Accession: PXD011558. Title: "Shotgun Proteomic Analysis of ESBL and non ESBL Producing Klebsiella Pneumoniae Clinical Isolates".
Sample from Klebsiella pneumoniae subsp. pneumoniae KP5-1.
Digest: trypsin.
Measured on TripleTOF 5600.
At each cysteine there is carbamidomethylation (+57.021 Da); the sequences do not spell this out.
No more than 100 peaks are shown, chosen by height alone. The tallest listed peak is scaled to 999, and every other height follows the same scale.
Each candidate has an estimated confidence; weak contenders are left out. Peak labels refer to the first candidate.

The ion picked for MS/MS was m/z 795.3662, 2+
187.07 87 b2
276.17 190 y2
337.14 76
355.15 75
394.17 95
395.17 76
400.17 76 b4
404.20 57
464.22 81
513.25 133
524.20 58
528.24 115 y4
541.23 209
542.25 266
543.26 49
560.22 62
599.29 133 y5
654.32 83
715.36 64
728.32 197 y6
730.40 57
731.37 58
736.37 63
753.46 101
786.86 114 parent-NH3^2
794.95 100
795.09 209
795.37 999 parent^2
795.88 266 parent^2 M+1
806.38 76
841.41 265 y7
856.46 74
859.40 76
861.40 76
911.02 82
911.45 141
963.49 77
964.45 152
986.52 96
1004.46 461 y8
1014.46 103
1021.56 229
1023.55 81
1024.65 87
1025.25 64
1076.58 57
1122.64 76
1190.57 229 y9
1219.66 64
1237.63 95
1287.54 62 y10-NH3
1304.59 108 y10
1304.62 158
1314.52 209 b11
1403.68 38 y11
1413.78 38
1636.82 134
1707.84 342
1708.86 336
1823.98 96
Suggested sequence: DAVNWYIEAHDTR
ID confidence: tentative, 50%
Other candidates: DAVNWYLEAHDTR (tentative, 50%)
These differ only by I and L, which have the same mass.